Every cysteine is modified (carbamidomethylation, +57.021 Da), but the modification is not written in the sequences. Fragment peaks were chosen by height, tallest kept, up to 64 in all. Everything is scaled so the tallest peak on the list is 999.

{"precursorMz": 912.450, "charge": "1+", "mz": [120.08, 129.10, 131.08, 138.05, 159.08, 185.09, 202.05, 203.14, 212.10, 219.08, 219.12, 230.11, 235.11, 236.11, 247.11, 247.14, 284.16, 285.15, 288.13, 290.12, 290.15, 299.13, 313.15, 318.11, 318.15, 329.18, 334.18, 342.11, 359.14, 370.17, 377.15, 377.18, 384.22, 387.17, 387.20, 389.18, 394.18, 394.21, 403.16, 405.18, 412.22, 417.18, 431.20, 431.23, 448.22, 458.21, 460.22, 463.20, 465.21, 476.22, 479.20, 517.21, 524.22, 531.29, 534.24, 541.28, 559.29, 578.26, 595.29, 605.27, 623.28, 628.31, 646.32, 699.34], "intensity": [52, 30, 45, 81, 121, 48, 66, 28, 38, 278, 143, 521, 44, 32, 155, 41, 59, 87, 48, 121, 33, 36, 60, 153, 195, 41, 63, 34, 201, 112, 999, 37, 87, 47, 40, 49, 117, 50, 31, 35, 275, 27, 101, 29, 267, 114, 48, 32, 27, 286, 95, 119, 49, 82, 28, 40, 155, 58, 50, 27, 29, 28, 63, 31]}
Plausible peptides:
- SAAM[+15.9949]VFSAL - 99%
Modified residues: oxidation on M4; Molecular formula: C40H65N9O13S; Theoretical neutral mass: 911.4423 Da; Explained intensity: 59%; Bond coverage: 6 of 8; Protein match: V-type proton ATPase 16 kDa proteolipid subunit c (ATP6V0C, P27449); Neutral mass: 911.443 Da; Order not shown by the fragments: S1-A2, A8-L9
Fragment annotation: b4 (377.15) | b3 (230.11) | b5 (476.22) | b5-CH4SO (412.22) | a5 (448.22) | b4-H2O (359.14) | internal AM[+15.9949]V (318.15) | b6-CH4SO (559.29) | internal AAM[+15.9949] (290.12) | b2 (159.08) | internal M[+15.9949]VF (394.18) | b5-H2O (458.21) | b7-CH4SO (646.32) | internal VFS (334.18) | b4-CH4SO (313.15) | imm F (120.08) | a6 (595.29) | internal AAM[+15.9949]V (389.18) | a2 (131.08) | b6 (623.28) | y2 (203.14) | b6-H2O (605.27) | internal AM[+15.9949]VF (465.21)

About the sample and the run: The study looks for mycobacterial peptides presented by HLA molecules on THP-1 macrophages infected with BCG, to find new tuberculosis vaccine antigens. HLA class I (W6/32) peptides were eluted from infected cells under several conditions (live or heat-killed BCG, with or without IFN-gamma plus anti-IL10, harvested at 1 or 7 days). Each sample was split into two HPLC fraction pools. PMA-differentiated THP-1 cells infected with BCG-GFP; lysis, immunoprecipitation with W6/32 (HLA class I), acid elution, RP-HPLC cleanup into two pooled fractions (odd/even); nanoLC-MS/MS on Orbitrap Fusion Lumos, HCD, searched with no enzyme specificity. These peptides were analyzed without prior protease digestion. The experiment used Orbitrap Fusion Lumos as its mass spectrometer.